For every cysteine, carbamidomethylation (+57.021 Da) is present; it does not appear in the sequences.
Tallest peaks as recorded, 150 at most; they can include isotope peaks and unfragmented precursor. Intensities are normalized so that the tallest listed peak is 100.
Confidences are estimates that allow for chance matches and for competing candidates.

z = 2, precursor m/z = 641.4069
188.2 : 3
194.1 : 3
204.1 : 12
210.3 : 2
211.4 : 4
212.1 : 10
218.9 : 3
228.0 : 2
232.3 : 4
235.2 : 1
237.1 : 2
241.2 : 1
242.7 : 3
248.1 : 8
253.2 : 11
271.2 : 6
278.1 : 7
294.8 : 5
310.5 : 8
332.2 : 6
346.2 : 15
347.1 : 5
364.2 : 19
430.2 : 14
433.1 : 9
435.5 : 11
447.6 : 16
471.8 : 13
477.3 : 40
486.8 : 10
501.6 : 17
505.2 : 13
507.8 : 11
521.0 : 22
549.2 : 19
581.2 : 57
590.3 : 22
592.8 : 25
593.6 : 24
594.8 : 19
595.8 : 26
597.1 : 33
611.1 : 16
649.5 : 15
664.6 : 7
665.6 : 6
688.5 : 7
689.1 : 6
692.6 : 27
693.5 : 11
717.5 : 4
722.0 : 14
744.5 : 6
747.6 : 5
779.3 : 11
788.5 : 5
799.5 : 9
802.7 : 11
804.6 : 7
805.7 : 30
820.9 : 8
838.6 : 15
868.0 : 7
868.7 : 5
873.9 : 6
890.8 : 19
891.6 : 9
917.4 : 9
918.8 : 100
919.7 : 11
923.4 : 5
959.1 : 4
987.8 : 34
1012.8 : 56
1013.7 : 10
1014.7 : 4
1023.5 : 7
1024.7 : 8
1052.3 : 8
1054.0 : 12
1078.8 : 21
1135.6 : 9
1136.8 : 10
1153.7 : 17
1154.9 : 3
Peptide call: LRPLLVLLCGK - 99%
Mods: only the fixed ones
Elemental formula: C59H108N16O13S
Mass error: -0.8 ppm
Intensity explained: 35%
Measured neutral mass: 1280.799 Da
Order not fixed by the main ion series: L1-R2, P3-L4, L5-V6, G10-K11
Fragment annotation: 346.2 [y3-H2O], 364.2 [y3], 477.3 [y4], 590.3 [y5], 692.6 [b6], 693.5 [b6 iso1], 802.7 [y7], 805.7 [b7], 890.8 [a8], 918.8 [b8], 919.7 [b8 iso1], 1012.8 [y9], 1013.7 [y9 iso1], 1078.8 [b9]

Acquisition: Digested with trypsin. Instrument = LTQ Orbitrap Velos. The fragment scans are low resolution (about ±0.5 m/z).